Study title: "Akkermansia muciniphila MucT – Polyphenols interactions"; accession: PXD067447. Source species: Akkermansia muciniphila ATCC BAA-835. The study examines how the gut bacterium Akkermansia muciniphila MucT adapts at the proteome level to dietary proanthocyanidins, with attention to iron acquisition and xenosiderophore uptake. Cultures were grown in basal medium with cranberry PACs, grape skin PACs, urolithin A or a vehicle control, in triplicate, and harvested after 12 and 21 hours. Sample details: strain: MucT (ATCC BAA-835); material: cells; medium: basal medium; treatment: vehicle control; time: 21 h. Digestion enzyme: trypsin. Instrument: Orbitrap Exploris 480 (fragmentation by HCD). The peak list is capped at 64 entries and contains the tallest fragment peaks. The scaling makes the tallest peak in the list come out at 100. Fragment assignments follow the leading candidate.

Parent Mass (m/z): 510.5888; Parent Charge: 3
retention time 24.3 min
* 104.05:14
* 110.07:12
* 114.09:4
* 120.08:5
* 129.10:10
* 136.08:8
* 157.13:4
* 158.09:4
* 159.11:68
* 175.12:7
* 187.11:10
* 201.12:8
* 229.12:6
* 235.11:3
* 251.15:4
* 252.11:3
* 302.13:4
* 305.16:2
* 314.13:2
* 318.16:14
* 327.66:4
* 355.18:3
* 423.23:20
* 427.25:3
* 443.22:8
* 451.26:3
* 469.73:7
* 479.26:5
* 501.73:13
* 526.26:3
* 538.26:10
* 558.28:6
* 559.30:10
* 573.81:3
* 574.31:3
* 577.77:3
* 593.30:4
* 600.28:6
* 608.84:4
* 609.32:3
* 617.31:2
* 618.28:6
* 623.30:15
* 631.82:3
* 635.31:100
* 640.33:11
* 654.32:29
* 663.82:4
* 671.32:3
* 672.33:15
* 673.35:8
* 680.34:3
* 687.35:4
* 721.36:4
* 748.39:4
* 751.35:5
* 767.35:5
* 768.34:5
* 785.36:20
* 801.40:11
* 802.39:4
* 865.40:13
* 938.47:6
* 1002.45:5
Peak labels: 104.05 = imm. M, 110.07 = imm. H, 120.08 = imm. F, 158.09 = y1-NH3, 159.11 = a2, 175.12 = y1, 187.11 = b2, 302.13 = b3, 469.73 = y8-CH4SO^2, 479.26 = DILH internal, 501.73 = y8^2, 558.28 = y9^2, 559.30 = y5-CH4SO, 623.30 = y5, 640.33 = y11-CH4SO^2, 663.82 = y11-NH3^2, 672.33 = y11^2, 687.35 = y6-CH4SO, 751.35 = y6, 801.40 = y7-CH4SO, 865.40 = y7, 1002.45 = y8
Top hit: SVDILHNQPFM[+15.9949]GR (high, 99%)
Chemical formula: C66H104N20O20S
Precursor mass error: -0.7 ppm
Share of listed intensity explained: 41%
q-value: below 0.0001
Protein's organism: Akkermansia muciniphila
Measured neutral mass: 1528.745 Da
Order not shown by the fragments: S1-V2, P9-G12